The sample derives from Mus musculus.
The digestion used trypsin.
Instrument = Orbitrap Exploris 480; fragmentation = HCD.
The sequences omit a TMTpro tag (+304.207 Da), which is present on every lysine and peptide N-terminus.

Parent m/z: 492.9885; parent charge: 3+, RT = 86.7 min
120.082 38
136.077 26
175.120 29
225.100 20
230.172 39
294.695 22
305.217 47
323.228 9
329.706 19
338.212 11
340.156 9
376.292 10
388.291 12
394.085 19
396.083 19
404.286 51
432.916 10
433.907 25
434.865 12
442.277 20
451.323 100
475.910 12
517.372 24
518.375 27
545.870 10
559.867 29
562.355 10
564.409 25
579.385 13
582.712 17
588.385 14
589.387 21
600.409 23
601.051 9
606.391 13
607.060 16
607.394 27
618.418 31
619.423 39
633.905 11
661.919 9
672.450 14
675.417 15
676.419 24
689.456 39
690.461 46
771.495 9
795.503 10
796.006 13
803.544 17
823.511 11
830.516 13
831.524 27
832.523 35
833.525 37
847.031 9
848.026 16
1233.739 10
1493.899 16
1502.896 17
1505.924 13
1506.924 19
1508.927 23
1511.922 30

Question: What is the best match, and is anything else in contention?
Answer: VLTALSHK
Certainty: confident, 99%

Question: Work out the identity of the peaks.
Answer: y2++ (294.695), whole tag (305.217), y3++ (338.212), a1 (376.292), b1 (404.286), y1 (451.323), b2 (517.372), y2 (588.385), b3-H2O (600.409), b3 (618.418), y3 (675.417), b4 (689.456)

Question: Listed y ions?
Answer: y1, y2 and y3.

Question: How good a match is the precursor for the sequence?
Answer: m/z (calc) = 492.9846; error = +7.8 ppm.